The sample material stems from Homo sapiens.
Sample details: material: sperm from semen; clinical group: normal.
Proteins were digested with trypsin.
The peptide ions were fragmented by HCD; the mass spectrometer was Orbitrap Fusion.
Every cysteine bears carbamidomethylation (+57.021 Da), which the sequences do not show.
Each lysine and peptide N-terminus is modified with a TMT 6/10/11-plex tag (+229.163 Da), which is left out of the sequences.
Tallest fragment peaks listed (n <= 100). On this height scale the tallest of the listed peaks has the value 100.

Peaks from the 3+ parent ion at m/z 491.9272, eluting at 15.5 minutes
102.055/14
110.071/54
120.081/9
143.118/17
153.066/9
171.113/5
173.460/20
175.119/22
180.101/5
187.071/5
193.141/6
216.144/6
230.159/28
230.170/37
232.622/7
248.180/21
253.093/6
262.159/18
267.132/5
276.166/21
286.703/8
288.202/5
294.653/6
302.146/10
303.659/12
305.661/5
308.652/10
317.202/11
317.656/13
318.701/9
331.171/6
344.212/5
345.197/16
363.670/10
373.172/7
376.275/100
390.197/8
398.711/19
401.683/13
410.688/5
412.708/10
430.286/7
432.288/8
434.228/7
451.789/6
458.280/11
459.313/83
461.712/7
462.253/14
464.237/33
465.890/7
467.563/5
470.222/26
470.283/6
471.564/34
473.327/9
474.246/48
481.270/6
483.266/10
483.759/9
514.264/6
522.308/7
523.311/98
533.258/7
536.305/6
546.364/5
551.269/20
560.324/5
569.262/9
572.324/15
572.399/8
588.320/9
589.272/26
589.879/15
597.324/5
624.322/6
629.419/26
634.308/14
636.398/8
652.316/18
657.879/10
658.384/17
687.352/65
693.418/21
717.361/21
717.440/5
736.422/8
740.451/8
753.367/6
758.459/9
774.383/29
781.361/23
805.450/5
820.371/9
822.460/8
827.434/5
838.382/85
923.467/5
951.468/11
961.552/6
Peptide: SM[+15.9949]STEGLM[+15.9949]K
Certainty: 99%
Monoisotopic mass: 1472.7620 Da | Bond coverage: 8 of 8 | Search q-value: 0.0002 | Protein match: Citrate synthase, mitochondrial (CS, O75390) | Residues: 451-459 | Observed mass: 1472.760 Da | Stretches of unproven order: none
Explained peaks: y1 376.275, y2 523.311, y2++ 262.159, y3 636.398, y3++ 318.701, y4 693.418, y5 822.460, y6++ 462.253, b1 317.202, b2 464.237, b3 551.269, b4 652.316, b5 781.361, b6 838.382, b7 951.468, y2-CH4SO 459.313, y2-CH4SO++ 230.159, y3-CH4SO 572.399, y3-CH4SO++ 286.703, y4-CH4SO 629.419, y5-CH4SO 758.459, b3-H2O 533.258, b4-CH4SO 588.320, b4-H2O 634.308, b5-CH4SO 717.361, b6-CH4SO 774.383, b6-H2O 820.371, a4 624.322, a5 753.367, a7 923.467, E immonium 102.055, cleaved tag 230.170